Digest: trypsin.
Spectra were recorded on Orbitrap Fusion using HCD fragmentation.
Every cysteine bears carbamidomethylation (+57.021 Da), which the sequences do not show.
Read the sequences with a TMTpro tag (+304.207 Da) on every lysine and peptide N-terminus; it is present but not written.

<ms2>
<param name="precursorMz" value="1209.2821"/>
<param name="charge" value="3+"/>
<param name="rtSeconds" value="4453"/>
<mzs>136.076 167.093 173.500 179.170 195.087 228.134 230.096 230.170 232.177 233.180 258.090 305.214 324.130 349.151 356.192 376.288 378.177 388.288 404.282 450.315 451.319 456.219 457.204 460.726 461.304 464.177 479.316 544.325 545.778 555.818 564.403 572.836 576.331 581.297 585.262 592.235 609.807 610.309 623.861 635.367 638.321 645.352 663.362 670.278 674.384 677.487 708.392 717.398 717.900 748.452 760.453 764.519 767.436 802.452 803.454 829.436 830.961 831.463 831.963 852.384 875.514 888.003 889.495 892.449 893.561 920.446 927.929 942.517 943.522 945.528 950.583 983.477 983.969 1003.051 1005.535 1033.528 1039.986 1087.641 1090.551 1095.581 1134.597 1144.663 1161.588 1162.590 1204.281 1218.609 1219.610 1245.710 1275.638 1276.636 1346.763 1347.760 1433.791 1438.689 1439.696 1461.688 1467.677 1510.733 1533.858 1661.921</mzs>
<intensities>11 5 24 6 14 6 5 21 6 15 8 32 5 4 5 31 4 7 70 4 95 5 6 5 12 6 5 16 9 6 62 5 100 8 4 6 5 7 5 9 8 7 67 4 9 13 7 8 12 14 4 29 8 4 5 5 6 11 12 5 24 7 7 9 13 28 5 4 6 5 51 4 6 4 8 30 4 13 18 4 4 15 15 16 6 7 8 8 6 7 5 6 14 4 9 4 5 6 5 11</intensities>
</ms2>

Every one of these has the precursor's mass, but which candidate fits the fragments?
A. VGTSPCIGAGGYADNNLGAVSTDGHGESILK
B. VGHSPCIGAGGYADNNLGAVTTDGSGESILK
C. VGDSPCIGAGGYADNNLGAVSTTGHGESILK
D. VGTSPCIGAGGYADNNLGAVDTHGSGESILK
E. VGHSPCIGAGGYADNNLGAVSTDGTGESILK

C. Matched b and y ion counts: 13 for A, 8 for B, 27 for C, 9 for D and 8 for E.

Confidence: confident
Fragment matches:
b3	576.331
y1	451.319
b1	404.282
b4	663.362
y2	564.403
y6	950.583
cleaved tag	305.214
a1	376.288
b7	1033.528
y4	764.519
b6	920.446
b8	1090.551
y7^2	544.325
b9 13C	1162.590
y8	1144.663
b9	1161.588
y11	1433.791
internal-GH	195.087
y3	677.487
y7	1087.641
y5	893.561
b2	461.304
y11^2 13C	717.900
y14^2 13C2	831.963
imm. Y	136.076
y14^2 13C	831.463
a6	892.449
a4	635.367
internal-PC	258.090
y9	1245.710
a7	1005.535
b10 13C	1219.610
y11^2	717.398
b11 13C	1276.636
b10	1218.609
b4-H2O	645.352
y11-H2O^2	708.392
b11	1275.638
internal-YADN	464.177
internal-DNNL	457.204
y14^2	830.961
internal-NL	228.134
y10 13C	1347.760
y8^2	572.836
internal-GH-CO	167.093
internal-NLGA	356.192
y10	1346.763
internal-PC-CO	230.096
internal-HGE	324.130
y13^2	802.452
b12	1438.689
internal-AGGY	349.151